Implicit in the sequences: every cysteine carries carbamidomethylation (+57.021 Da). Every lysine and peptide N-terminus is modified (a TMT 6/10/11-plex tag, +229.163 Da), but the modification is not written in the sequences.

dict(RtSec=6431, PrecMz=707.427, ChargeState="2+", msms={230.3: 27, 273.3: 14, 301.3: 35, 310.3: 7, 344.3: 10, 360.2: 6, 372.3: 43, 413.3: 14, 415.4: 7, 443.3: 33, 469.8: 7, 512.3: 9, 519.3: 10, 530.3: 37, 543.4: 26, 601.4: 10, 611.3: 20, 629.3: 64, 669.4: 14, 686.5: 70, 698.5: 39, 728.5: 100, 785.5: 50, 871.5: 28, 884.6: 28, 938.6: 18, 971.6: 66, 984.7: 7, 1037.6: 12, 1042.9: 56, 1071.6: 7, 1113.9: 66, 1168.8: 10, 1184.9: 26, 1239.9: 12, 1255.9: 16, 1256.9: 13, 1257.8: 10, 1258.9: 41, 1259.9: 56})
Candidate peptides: {"AAASVVPLVMAR": "99%"}
Mods: only the fixed ones
Elemental formula: C60[13C]4H113N16[15N]O16S
Matched intensity: 74%
Bond coverage: 10 of 11
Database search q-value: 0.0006
From protein: 60S ribosomal protein L4-B (PAPYR_3199, A0ABQ8UQ40)
Protein positions: 715-726
Observed mass: 1412.839 Da
Specificity: one end was not made by the enzyme
Order not fixed by the main ion series: P7-L8
Ion assignments: 728.5 b6, 686.5 y6, 1113.9 y11, 971.6 y9, 629.3 b5, 1042.9 y10, 785.5 y7, 372.3 b2, 698.5 precursor-H2O²⁺, 530.3 b4, 301.3 b1, 443.3 b3, 884.6 y8, 611.3 b5-H2O, 938.6 b8, 273.3 a1, 669.4 y6-NH3, 1239.9 b11, 1037.6 b9, 601.4 a5, 1168.8 b10, 344.3 a2, 512.3 b4-H2O, 415.4 a3, 360.2 y3-NH3

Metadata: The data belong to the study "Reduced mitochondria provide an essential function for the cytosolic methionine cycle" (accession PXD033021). Sample species: Paratrimastix pyriformis. The peptides result from digestion with trypsin. Setup: Orbitrap Fusion, CID. Expect fragment mass errors of up to 0.5 m/z.